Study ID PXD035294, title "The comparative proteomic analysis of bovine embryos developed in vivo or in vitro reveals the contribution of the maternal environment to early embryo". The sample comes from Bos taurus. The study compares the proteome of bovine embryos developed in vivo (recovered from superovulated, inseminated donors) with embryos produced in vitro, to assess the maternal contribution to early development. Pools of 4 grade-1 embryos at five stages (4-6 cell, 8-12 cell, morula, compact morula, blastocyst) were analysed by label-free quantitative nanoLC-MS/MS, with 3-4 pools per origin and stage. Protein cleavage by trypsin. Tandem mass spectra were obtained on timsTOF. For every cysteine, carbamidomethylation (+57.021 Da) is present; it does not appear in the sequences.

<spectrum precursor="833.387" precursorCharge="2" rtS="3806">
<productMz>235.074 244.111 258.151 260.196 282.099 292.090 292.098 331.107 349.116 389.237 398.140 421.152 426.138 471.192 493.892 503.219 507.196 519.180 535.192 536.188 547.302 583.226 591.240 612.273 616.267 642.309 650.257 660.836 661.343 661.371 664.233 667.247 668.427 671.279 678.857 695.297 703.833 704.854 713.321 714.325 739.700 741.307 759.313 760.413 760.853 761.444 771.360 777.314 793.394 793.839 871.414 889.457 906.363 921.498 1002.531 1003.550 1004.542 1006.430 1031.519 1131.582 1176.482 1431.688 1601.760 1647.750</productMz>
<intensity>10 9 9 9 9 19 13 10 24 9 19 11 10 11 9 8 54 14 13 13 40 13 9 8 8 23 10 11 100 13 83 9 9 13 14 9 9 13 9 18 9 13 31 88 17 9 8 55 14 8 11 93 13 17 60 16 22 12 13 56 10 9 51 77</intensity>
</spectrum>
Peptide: ELLTCCEEGKGEIK 0.45; else ELLTCCEEGKGELK 0.45
I/L variants: identical fragment masses.
Precursor neutral mass: 1664.759 Da
Peak labels (best match):
889.457  y8
760.413  y7
777.314  b6
759.313  b6-H2O
906.363  b7
260.196  y2
389.237  y3